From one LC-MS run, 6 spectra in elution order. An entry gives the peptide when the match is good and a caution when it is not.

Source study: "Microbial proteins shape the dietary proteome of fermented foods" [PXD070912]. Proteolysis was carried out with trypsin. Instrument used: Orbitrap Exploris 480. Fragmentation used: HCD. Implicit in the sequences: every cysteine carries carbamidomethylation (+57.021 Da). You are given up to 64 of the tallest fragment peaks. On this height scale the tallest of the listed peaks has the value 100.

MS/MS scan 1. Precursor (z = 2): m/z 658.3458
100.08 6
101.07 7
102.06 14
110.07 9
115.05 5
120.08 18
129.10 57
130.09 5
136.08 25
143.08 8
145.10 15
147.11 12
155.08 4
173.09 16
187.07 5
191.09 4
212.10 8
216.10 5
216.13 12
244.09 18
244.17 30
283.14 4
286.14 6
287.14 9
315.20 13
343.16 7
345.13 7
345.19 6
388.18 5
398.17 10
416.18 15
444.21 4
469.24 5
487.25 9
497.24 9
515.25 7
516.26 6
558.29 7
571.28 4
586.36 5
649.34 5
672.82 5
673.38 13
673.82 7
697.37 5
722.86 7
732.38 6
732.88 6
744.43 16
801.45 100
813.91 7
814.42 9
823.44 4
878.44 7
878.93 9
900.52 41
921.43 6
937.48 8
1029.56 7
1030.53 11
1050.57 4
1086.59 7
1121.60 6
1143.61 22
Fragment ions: 102.06 = imm(E) | 129.10 = y1-H2O+ | 130.09 = y1-NH3+ | 147.11 = y1+ | 216.10 = internal TGG | 244.09 = internal GGE | 244.17 = y2+ | 287.14 = internal GAAS | 315.20 = y3+ | 444.21 = b5+ | 487.25 = a6+ | 497.24 = b6-H2O+ | 515.25 = b6+ | 558.29 = y13++ | 649.34 = precursor-H2O++ | 744.43 = y8+ | 801.45 = y9+
Best match: VTGGEAGAASSLAPK
Confidence: medium

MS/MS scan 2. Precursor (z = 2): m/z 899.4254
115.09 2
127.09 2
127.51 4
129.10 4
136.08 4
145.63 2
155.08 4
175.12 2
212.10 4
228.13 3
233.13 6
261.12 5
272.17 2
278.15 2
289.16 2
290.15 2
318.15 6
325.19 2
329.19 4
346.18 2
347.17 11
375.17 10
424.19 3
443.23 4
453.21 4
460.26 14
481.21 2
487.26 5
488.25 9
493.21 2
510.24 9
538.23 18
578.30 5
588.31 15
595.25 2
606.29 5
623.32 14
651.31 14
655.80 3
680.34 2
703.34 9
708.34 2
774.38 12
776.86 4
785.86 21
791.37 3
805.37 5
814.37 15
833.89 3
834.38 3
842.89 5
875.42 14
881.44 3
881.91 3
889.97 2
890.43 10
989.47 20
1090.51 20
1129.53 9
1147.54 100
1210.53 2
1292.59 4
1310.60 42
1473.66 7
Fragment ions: 127.09 = internal GP-CO | 136.08 = imm(Y) | 155.08 = internal GP | 175.12 = y1+ | 212.10 = internal GGP | 228.13 = b3+ | 233.13 = internal PY-CO | 261.12 = internal PY | 272.17 = y2+ | 318.15 = internal GPY | 325.19 = b4+ | 329.19 = y3+ | 375.17 = internal GGPY | 424.19 = internal PYY | 460.26 = a5+ | 481.21 = internal GPYY | 487.26 = y5+ | 488.25 = b5+ | 588.31 = y6+ | 623.32 = a6+ | 651.31 = b6+ | 655.80 = y13++ | 680.34 = a7+ | 703.34 = y7+ | 708.34 = b7+ | 774.38 = y8+ | 776.86 = y15-H2O++ | 785.86 = y15++ | 791.37 = b8-H2O+ | 805.37 = y16-H2O++ | 814.37 = y16++ | 842.89 = y17++ | 875.42 = y9+ | 890.43 = precursor-H2O++ | 989.47 = y10+ | 1090.51 = y11+ | 1129.53 = y12-H2O+ | 1147.54 = y12+ | 1210.53 = b12+ | 1292.59 = y13-H2O+ | 1310.60 = y13+ | 1473.66 = y14+
Best match: IGGPYYGTNTADTGTGPR
Confidence: high
Theoretical neutral mass: 1796.8329 Da
Matched intensity: 83%

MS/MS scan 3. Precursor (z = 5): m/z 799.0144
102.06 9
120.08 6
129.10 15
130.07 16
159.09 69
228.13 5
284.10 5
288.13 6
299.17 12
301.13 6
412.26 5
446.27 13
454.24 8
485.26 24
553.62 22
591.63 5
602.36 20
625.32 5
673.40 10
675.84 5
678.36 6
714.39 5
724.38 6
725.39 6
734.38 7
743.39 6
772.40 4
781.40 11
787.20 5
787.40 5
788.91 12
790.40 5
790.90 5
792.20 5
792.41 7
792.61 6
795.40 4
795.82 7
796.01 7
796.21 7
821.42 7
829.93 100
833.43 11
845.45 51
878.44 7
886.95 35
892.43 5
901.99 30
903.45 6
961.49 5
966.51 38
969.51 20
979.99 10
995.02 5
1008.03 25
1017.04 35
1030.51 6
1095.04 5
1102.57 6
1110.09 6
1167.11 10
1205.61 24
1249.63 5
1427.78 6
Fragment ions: 102.06 = imm(E) | 120.08 = imm(F) | 159.09 = imm(W) | 228.13 = b2+ | 288.13 = internal TW | 299.17 = b3+ | 301.13 = internal WN | 412.26 = b4+ | 446.27 = y4+ | 454.24 = internal PNNK | 553.62 = y15+++ | 591.63 = y16+++ | 602.36 = y6+ | 673.40 = y7+ | 678.36 = b19+++ | 724.38 = y13++ | 772.40 = y14-H2O++ | 781.40 = y14++ | 788.91 = b15++ | 821.42 = y15-NH3++ | 829.93 = y15++ | 833.43 = y8+ | 845.45 = b16++ | 878.44 = y16-NH3++ | 886.95 = y16++ | 901.99 = b17++ | 961.49 = y9+ | 966.51 = b18++ | 979.99 = y17++ | 1008.03 = b19-H2O++ | 1017.04 = b19++ | 1030.51 = y18++ | 1095.04 = y19++ | 1110.09 = b20++ | 1167.11 = b21++ | 1205.61 = y11+
Best match: LNALKPDNRIES(-18.01)EGGLIETWNPNNKPFQCAGVALSR
Confidence: very low
Competing matches: LNALKPD(-18.01)NRIESEGGLIETWNPNNKPFQCAGVALSR - very low; LNALKPDNRIE(-18.01)SEGGLIETWNPNNKPFQCAGVALSR - very low; LNALKPDNRIESE(-18.01)GGLIETWNPNNKPFQCAGVALSR - very low

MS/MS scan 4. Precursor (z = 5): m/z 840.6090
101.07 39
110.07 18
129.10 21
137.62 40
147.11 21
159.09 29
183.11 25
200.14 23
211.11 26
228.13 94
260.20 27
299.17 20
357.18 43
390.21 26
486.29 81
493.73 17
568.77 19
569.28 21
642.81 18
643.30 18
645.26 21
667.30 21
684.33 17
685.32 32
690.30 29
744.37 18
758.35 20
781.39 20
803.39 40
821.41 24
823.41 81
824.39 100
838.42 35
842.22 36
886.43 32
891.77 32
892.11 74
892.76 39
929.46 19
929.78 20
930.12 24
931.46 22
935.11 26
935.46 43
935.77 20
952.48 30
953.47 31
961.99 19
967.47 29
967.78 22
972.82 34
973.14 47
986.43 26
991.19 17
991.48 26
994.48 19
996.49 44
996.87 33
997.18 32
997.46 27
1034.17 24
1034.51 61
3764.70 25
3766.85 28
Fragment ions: 101.07 = imm(Q) | 110.07 = imm(H) | 129.10 = y1-H2O+ | 147.11 = y1+ | 159.09 = imm(W) | 200.14 = a2+ | 211.11 = b2-NH3+ | 228.13 = b2+ | 260.20 = y2+ | 299.17 = internal LNA | 357.18 = b3+ | 486.29 = y4+ | 645.26 = b5+ | 684.33 = y11++ | 758.35 = b6+ | 821.41 = y7-NH3+ | 891.77 = y23+++ | 892.11 = y23+++ M+1 | 935.46 = y8-NH3+ | 952.48 = y8+ | 953.47 = y17-H2O++ | 986.43 = b8+ | 1034.17 = y27+++ | 1034.51 = y27+++ M+1
Best match: LNECQLNNLNALEP(+15.99)DHRVESEGGLIQTWNSQHPELK
Confidence: very low
Competing matches: LNECQLNNLNALEPDHRVESEGGLIQTW(+15.99)NSQHPELK - very low; LNECQLNNLNALEPDH(+15.99)RVESEGGLIQTWNSQHPELK - very low

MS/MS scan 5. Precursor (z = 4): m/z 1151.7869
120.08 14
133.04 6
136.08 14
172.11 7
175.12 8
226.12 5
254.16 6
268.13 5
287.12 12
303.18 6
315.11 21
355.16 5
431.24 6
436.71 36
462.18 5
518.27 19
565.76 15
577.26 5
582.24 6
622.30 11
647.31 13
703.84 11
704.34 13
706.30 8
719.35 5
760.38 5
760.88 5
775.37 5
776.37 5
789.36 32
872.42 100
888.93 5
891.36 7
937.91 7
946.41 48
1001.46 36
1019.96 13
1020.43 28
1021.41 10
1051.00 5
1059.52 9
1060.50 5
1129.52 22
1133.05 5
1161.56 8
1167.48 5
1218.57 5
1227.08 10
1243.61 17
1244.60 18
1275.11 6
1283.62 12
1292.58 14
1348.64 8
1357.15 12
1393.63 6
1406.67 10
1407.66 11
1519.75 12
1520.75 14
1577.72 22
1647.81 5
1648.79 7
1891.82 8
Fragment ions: 120.08 = imm(F) | 133.04 = imm(C(cam)) | 136.08 = imm(Y) | 175.12 = y1+ | 226.12 = internal PQ | 254.16 = b2+ | 303.18 = y2+ | 315.11 = internal PGC | 355.16 = internal PQE | 431.24 = y3+ | 436.71 = y7++ | 462.18 = internal FPGC | 518.27 = y4+ | 565.76 = b10++ | 577.26 = internal PSTYQ | 622.30 = b11++ | 647.31 = y5+ | 703.84 = b12++ | 704.34 = b12++ M+1 | 706.30 = internal PSTYQE | 719.35 = b6+ | 760.38 = b13++ | 760.88 = b13++ M+1 | 775.37 = y6+ | 776.37 = b7+ | 789.36 = y13++ | 872.42 = y7+ | 937.91 = y16-NH3++ | 946.41 = y16++ | 1051.00 = b19-NH3++ | 1059.52 = b19++ | 1129.52 = y9+ | 1133.05 = b20++ | 1161.56 = b21++ | 1218.57 = b22-NH3++ | 1227.08 = b22++ | 1243.61 = b11+ | 1275.11 = b23-NH3++ | 1283.62 = b23++ | 1292.58 = y10+ | 1348.64 = b24-NH3++ | 1357.15 = b24++ | 1393.63 = y11+ | 1406.67 = b12+ | 1407.66 = b12+ M+1 | 1519.75 = b13+ | 1520.75 = b13+ M+1 | 1577.72 = y13+ | 1647.81 = b14+ | 1891.82 = y16+
Best match: RPSYTNGPQEIYIQQGN(+0.98)GIFGMIFPGCPSTYQEPQESQQR
Confidence: medium
Competing matches: RPSYTNGPQEIYIQQ(+0.98)GNGIFGMIFPGCPSTYQEPQESQQR - very low; RPSYTNGPQEIYIQ(+0.98)QGNGIFGMIFPGCPSTYQEPQESQQR - very low

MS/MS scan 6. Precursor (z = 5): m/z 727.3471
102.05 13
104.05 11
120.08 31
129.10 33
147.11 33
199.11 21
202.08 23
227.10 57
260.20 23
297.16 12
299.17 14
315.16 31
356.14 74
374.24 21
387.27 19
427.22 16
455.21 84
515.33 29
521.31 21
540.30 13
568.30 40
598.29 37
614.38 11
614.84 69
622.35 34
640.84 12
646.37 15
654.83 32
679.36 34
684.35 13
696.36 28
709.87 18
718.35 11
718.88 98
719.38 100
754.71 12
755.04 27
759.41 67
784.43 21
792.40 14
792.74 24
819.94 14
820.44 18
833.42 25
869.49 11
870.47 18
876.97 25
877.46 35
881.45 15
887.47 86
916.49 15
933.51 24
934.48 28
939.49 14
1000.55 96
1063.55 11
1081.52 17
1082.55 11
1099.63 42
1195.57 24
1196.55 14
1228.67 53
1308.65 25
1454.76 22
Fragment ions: 102.05 = imm(E) | 104.05 = imm(M) | 120.08 = imm(F) | 387.27 = y3+ | 515.33 = y4+ | 646.37 = y5+ | 754.71 = y20+++ | 755.04 = y20+++ M+1 | 792.40 = y21+++ | 792.74 = y21+++ M+1 | 916.49 = y8+ | 1063.55 = y9+
Best match: QQEEENEGSNILSGFAPEFLKEAFGVNMQIVR, carrying a sodium ion in place of a proton (+21.982 Da) at an undetermined site
Confidence: low